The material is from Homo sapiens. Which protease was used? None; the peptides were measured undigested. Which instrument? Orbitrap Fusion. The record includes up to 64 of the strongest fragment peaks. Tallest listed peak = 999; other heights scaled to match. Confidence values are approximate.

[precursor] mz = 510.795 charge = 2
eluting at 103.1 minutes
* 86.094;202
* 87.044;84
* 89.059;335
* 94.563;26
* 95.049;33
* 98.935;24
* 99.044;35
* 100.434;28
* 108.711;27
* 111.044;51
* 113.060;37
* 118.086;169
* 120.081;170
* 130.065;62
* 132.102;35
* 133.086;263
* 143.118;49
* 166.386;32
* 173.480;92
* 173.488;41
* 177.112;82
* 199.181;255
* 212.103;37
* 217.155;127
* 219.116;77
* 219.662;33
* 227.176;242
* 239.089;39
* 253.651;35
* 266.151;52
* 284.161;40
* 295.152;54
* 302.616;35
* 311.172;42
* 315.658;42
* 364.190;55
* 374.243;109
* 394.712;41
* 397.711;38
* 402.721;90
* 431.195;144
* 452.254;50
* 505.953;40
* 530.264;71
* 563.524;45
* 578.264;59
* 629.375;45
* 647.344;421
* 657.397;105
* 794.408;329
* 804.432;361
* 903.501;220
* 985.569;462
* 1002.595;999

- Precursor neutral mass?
  With 1.00728 as the proton mass, (m/z − 1.00728) × 2 = 1019.575 Da.

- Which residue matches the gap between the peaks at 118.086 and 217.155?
  The step is 99.069; valine (V) has residue mass 99.068 and matches it.

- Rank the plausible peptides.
  LLFPSVM[Oxidation]VV
Posterior probability: 99%
Other candidates: n/a

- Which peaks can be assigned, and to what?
  y(1) at 118.086, y(2) at 217.155, y(3) at 364.190, y(6) at 647.344, y(7) at 794.408, b(2) at 227.176, b(3) at 374.243, b(6) at 657.397, b(7) at 804.432, b(8) at 903.501, a(2) at 199.181, PSV-H2O internal at 266.151, PSV internal at 284.161, PSVM[Oxidation] internal at 431.195, PSVM[Oxidation]V internal at 530.264, L/I immonium at 86.094, F immonium at 120.081

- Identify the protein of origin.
  Gamma-tubulin complex component 4 (TUBGCP4, Q9UGJ1), residues 131 to 139.

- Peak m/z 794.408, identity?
  m/z 794.408: y(7), the last 7 residues (FPSVMVV), charge 1+.

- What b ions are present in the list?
  b2, b3, b6, b7 and b8.

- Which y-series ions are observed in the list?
  y1, y2, y3, y6 and y7.